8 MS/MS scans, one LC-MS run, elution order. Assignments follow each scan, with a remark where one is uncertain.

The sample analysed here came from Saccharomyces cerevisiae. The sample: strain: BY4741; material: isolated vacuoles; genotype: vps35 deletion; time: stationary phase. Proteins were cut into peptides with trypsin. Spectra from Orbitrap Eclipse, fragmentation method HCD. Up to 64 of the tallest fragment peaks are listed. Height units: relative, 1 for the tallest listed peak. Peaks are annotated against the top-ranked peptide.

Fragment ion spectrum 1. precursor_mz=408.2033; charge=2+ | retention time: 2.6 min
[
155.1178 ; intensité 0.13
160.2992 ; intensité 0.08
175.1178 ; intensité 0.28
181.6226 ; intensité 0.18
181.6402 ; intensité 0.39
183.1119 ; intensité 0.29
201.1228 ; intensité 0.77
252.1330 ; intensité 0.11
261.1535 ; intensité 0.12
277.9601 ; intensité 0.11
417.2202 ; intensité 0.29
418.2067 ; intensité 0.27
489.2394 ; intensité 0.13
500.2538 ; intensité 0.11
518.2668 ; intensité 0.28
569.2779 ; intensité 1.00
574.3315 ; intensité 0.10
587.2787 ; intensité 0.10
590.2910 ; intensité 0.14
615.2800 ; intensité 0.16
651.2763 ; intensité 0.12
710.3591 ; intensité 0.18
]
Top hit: no reliable match

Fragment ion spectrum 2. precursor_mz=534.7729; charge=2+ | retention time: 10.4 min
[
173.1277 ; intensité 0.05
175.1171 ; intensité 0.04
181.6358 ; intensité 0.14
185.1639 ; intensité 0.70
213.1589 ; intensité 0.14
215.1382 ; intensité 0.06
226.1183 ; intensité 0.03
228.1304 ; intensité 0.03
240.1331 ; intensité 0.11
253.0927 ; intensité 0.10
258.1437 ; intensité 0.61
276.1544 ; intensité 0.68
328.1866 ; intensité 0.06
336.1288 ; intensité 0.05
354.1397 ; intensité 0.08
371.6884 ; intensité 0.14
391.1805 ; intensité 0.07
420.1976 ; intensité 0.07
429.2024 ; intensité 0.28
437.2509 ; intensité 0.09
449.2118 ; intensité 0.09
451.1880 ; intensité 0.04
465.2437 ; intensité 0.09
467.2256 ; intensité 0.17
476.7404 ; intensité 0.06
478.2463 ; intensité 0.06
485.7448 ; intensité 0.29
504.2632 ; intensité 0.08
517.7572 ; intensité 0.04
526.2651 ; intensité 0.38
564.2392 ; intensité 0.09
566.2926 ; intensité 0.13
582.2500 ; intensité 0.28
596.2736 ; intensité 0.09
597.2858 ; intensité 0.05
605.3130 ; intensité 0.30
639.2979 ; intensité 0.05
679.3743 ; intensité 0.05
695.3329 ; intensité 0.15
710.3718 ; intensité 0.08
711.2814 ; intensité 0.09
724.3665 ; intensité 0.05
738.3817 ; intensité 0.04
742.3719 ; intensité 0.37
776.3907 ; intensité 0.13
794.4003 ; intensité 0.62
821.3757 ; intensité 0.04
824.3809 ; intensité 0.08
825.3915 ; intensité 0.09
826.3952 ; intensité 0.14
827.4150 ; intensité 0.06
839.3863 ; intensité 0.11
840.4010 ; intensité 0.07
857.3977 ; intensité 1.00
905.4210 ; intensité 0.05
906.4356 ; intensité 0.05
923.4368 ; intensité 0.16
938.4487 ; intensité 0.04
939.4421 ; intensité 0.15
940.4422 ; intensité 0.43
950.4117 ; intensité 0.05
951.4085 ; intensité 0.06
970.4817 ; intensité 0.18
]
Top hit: no reliable match
Several fragments fit a peptide of similar m/z: VIDHTLDEK/2 at m/z 535.28, with 213.1589 = b2+; 276.1544 = y2+; 328.1866 = b3+; 391.1805 = y3+; 465.2437 = b4+; 504.2632 = y4+; 566.2926 = b5+; 605.3130 = y5+; 679.3743 = b6+; 742.3719 = y6+; 794.4003 = b7+; 857.3977 = y7+; 970.4817 = y8+

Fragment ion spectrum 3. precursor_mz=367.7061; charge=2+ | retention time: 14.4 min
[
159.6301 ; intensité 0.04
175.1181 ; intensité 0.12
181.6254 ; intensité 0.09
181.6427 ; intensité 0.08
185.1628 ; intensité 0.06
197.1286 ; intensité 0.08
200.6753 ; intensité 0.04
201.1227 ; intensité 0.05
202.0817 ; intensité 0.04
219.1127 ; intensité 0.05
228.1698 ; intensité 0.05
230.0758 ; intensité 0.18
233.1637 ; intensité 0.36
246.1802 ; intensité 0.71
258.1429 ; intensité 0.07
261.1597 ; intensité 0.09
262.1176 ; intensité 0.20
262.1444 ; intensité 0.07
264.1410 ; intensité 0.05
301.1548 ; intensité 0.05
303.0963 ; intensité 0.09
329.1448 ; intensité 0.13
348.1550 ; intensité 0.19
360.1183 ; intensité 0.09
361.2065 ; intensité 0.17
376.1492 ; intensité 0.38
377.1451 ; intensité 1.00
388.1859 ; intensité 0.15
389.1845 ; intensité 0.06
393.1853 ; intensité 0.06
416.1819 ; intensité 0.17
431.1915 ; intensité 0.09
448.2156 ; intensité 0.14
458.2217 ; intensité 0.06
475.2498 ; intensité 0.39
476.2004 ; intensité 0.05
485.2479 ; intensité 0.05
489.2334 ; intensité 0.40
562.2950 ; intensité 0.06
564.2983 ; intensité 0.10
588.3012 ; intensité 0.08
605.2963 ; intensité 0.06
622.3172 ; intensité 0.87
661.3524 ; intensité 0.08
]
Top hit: no reliable match

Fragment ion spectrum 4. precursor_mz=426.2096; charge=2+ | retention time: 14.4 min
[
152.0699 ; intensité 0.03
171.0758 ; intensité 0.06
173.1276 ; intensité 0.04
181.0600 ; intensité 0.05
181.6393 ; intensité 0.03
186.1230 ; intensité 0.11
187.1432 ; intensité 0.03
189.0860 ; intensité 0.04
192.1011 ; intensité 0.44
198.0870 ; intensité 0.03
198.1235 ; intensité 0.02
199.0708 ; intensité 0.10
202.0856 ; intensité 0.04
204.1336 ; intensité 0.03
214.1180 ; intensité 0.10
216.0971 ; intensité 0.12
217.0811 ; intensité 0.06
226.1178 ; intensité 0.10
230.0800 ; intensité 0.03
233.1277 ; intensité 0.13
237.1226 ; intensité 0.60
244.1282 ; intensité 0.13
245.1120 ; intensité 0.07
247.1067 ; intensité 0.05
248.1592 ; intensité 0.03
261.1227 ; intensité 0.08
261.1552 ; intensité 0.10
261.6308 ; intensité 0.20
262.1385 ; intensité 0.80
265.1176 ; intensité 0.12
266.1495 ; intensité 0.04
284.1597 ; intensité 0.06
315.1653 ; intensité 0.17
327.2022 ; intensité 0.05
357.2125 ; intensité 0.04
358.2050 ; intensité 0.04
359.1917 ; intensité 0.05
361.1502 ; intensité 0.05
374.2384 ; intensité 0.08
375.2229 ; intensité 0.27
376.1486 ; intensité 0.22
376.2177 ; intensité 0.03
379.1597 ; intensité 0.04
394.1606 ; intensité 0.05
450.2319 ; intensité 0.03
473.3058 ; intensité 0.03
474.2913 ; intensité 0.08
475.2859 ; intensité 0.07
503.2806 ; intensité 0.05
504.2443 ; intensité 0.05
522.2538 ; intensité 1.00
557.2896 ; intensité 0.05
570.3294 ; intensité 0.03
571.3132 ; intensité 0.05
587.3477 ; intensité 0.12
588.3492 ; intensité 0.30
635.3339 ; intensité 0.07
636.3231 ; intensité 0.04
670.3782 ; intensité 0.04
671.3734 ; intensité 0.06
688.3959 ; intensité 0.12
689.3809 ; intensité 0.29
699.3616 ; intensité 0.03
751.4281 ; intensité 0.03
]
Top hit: no confident match
Several fragments fit a peptide of similar m/z: YTNVLNK/2 at m/z 426.23, with 261.1552 = y2+; 265.1176 = b2+; 374.2384 = y3+; 379.1597 = b3+; 473.3058 = y4+; 587.3477 = y5+; 688.3959 = y6+

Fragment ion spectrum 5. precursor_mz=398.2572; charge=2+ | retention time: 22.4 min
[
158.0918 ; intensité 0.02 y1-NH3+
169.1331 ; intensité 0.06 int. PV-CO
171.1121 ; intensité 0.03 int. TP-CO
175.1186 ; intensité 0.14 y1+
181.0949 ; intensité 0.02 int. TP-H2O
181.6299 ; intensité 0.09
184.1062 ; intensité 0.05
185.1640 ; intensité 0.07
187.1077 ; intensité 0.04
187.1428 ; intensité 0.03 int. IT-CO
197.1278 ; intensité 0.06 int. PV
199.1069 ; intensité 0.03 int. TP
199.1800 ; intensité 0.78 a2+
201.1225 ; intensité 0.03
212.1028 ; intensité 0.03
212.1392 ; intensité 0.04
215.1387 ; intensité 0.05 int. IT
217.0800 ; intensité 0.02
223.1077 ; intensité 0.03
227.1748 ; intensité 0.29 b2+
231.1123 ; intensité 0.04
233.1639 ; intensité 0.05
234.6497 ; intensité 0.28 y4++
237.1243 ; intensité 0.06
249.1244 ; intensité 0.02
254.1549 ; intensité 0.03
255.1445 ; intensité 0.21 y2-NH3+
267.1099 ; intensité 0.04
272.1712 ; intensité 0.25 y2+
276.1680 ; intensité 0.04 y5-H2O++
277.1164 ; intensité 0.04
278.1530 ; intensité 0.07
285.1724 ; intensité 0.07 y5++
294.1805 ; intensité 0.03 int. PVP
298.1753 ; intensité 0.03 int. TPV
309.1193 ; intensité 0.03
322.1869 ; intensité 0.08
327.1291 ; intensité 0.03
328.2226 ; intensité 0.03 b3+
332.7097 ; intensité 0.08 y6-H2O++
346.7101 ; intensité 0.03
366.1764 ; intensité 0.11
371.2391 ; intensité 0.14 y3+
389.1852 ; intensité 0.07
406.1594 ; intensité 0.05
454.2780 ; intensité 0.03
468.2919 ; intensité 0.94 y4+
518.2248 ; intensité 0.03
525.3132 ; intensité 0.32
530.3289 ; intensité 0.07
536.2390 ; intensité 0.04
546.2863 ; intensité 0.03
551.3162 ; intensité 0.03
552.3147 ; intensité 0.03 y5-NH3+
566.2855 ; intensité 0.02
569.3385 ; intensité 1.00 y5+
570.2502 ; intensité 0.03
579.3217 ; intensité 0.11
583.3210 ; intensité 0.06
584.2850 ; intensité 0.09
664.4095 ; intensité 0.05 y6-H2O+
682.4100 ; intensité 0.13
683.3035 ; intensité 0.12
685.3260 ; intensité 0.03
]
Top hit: LITPVPR
Conf.: 0.80

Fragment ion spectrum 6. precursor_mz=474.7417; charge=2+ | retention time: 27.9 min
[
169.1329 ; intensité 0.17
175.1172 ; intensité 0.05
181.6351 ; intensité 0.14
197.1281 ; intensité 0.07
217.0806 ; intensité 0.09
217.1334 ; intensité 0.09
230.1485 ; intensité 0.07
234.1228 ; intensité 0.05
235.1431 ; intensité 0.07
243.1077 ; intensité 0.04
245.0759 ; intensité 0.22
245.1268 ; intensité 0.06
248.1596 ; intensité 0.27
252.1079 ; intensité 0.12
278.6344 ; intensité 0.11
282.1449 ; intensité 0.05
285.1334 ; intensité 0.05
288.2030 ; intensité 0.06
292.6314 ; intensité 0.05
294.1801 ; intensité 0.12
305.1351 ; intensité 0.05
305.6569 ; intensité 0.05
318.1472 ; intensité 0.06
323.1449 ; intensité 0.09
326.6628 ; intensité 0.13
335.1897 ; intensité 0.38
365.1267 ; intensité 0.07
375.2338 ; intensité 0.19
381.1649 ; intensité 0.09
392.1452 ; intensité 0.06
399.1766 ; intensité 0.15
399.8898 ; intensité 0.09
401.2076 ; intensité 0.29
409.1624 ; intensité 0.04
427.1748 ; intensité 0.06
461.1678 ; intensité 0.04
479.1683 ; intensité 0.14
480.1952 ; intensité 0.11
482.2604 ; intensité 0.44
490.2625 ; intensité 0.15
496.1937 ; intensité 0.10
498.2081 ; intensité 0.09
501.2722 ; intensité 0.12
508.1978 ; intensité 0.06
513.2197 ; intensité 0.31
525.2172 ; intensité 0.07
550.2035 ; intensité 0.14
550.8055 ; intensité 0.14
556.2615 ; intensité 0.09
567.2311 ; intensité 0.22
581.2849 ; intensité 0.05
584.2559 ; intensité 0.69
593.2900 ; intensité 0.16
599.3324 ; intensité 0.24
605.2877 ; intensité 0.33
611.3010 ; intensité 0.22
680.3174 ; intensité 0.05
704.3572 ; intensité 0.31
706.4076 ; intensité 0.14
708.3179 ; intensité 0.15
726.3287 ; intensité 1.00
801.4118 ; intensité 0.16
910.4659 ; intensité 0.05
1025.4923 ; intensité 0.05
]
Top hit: none found
Several fragments fit a peptide of similar m/z: NFHNAIDEFSTK/3 at m/z 474.89, with 248.1596 = y2+; 335.1897 = y3+; 399.1766 = b3+; 482.2604 = y4+; 513.2197 = b4+; 584.2559 = b5+; 611.3010 = y5+; 726.3287 = y6+

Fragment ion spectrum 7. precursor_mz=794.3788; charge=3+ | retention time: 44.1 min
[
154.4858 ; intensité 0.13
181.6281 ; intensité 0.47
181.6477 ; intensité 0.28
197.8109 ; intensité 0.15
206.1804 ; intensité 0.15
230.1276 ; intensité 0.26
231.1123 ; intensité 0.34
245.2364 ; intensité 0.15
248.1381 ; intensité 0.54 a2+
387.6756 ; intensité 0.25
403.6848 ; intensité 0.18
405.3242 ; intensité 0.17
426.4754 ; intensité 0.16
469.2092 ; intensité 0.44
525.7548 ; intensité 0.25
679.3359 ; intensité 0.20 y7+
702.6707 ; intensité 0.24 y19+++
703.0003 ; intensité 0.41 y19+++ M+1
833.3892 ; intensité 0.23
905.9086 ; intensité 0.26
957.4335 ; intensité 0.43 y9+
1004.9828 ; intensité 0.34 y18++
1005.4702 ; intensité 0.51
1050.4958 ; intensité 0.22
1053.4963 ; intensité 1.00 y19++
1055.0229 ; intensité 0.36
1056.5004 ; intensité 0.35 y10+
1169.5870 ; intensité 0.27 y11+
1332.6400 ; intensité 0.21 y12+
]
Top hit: QFPPGEQQHYIVYDMGSGSIK
Conf.: 0.90

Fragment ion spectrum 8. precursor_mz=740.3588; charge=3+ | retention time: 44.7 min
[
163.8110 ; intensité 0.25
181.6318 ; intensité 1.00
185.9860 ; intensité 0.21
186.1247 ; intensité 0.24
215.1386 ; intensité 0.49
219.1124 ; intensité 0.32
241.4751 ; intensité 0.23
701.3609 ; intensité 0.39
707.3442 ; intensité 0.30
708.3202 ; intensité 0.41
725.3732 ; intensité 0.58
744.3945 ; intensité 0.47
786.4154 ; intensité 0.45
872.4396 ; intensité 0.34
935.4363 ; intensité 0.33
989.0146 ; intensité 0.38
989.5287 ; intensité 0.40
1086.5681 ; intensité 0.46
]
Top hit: not identified